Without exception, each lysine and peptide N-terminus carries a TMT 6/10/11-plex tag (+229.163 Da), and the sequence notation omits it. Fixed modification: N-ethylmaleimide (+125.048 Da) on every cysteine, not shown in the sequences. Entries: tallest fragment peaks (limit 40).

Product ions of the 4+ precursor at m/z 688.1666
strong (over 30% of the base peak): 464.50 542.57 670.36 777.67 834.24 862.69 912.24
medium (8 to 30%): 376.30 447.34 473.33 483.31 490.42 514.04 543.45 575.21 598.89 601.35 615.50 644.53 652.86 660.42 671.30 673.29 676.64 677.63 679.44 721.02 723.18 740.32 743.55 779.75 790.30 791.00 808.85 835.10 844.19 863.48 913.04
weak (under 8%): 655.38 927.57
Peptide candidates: {"ILEESLYAYEILGVPKPK": 0.90}
Elemental formula: C122[13C]12H216N23[15N]3O34
Calculated mass: 2748.6286 Da
Mass error: +3.2 ppm
Intensity explained: 59%
Cleavages seen: 7 of 17
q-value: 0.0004
Taxon: Mus musculus
Residues whose order the peaks leave open: I1-E10, P15-K16
Fragment assignments: y6(2+) = 542.57, y4(2+) = 464.50, b14(2+) = 912.24, b12(2+) = 834.24, b11(2+) = 777.67, b13(2+) = 862.69, y5(2+) = 514.04, y1 = 376.30, b10(2+) = 721.02, y2 = 473.33, y4 = 927.57, y8(2+) = 655.38

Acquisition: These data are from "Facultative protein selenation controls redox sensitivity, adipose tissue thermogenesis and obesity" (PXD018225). The biological source of the sample is Mus musculus. Enzymatic digestion was performed using trypsin. Instrument and fragmentation method: LTQ Orbitrap Velos, CID. Low-resolution MS/MS; allow 0.5 m/z on fragment masses.